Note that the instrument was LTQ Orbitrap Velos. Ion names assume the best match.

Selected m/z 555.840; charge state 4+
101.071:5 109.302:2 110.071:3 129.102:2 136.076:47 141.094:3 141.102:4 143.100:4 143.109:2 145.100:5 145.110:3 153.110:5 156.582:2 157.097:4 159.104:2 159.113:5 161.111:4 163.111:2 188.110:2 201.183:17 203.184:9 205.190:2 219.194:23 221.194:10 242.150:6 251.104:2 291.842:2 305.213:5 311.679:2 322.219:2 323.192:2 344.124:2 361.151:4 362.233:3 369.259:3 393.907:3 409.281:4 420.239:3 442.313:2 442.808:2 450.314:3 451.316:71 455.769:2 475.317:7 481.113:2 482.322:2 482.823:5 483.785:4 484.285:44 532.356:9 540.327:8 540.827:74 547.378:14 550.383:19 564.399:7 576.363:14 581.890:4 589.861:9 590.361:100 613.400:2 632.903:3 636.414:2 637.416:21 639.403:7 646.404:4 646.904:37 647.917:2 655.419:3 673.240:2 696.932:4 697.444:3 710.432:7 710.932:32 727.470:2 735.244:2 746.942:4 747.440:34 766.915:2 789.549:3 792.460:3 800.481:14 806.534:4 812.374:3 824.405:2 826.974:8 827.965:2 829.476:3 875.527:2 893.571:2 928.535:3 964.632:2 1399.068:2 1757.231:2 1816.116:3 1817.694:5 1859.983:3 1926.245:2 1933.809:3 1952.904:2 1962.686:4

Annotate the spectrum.
immonium Q (101.071), immonium Y (136.076), internal IQ (242.150), internal YS (251.104), tag ion (305.213), b1 (420.239), y1 (451.316), y5-H2O++ (455.769), b3++ (484.285), b4++ (540.827), y2 (550.383), b5++ (590.361), y3 (637.416), b6++ (646.904), b7++ (710.932), b8++ (792.460), y4 (800.481), b9-H2O++ (826.974), y5 (928.535)

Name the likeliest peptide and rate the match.
[iTRAQ8plex]-DK[iTRAQ8plex]DLVIQYSVK[iTRAQ8plex] (high, 99%)

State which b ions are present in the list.
b1, b3, b4, b5, b6, b7 and b8.

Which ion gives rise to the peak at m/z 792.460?
The ion observed at m/z 792.460 is b8++. It represents the first 8 residues (DKDLVIQY), charge 2+.